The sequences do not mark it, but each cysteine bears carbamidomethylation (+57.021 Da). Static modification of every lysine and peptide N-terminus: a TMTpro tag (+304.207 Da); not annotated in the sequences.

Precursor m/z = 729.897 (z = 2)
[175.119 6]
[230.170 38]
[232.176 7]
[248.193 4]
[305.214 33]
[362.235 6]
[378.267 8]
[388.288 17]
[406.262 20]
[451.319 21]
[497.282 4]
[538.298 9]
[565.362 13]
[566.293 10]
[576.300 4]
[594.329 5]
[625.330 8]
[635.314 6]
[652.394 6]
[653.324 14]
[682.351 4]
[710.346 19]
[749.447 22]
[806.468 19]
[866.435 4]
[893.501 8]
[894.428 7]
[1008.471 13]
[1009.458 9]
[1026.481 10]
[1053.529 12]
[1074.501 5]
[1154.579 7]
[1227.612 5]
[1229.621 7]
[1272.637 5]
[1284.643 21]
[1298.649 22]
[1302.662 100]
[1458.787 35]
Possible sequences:
  TCSGPSNK | very strong
Modifications: only the fixed ones
Chemical formula: C48[13C]14H105N13[15N]4O20S
Calculated mass: 1457.7794 Da
Share of listed intensity explained: 51%
Backbone bonds with an ion: 7 of 7
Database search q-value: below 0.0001
Protein match: Protein disulfide isomerase Creld2 (Creld2, Q9CYA0)
Protein positions: 203-210
Ions assigned:
y_1 451.32
y_2 565.36
y_3 652.39
y_4 749.45
y_5 806.47
y_6 893.50
y_7 1053.53
b_1 406.26
b_2 566.29
b_3 653.32
b_4 710.35
b_6 894.43
b_7 1008.47
b_3-H2O 635.31
a_1 378.27
a_2 538.30
a_3 625.33
a_4 682.35
a_6 866.44
precursor 1458.79
tag ion 305.21

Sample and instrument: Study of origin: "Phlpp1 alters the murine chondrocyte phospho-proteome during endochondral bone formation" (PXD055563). Organism(s): Mus musculus. The sample: material: chondrocytes; extract: total protein (unenriched); fraction: 06. The proteins underwent trypsin digestion. For these measurements the instrument was Orbitrap Fusion Lumos.